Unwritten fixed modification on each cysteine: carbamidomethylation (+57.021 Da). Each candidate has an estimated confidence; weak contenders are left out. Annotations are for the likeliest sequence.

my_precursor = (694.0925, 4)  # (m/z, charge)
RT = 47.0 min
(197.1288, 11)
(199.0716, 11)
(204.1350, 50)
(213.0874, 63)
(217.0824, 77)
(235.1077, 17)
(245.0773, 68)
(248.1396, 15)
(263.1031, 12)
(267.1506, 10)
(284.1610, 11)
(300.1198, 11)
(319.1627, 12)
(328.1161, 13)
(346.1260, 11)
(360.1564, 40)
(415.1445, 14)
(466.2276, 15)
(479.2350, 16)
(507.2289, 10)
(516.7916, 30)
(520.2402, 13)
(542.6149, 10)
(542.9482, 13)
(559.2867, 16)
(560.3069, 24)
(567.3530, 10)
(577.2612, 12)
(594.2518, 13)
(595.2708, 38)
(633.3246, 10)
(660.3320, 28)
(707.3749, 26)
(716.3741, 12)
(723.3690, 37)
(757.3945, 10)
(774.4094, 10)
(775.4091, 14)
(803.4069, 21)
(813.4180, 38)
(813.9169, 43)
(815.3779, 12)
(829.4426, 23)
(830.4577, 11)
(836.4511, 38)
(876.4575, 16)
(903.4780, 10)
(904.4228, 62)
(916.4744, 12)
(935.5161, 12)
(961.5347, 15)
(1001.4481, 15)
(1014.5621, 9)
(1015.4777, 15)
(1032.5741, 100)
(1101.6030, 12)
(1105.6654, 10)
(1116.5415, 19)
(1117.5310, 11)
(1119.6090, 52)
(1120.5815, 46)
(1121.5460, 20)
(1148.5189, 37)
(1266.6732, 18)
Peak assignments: 204.1350 -> y(2) +GK, 319.1627 -> y(3) +D, 466.2276 -> y(4) +F, 595.2708 -> y(5) +E, 723.3690 -> y(6) +K, 836.4511 -> y(7) +L, 935.5161 -> y(8) +V, 1032.5741 -> y(9) +P, 516.7916 -> y(9)²⁺, 1119.6090 -> y(10) +S, 560.3069 -> y(10)²⁺, 1266.6732 -> y(11) +F, 707.3749 -> y(12)²⁺ +F, 813.4180 -> y(14)²⁺ +PD, 542.6149 -> y(14)³⁺, 245.0773 -> b(2) +DE, 346.1260 -> b(3) +T, 1001.4481 -> b(9), 1148.5189 -> b(10) +F, 577.2612 -> y(5)-H2O, 1014.5621 -> y(9)-H2O, 1101.6030 -> y(10)-H2O, 328.1161 -> b(3)-H2O, 415.1445 -> b(4)-H2O, 217.0824 -> a(2), 197.1288 -> internal PV, 213.0874 -> internal DP, 235.1077 -> internal FS, 263.1031 -> internal DF, 284.1610 -> internal SPV, 360.1564 -> internal DPF, 520.2402 -> internal KEFD, 567.3530 -> internal PVLKE, 542.9482 -> y(14)³⁺ isotope, 813.9169 -> y(14)²⁺ isotope
Potential peptides:
- DETSLSRDPFPDFFSPVLKEFDGK | secure
PTMs: none
Molecular formula: C127H185N29O41

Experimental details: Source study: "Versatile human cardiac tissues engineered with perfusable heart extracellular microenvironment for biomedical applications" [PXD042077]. The analysed material came from Sus scrofa domesticus. Sample conditions: material: decellularized heart extracellular matrix hydrogel. Peptides were generated by digestion with trypsin. Data were collected with HCD fragmentation on Q Exactive HF.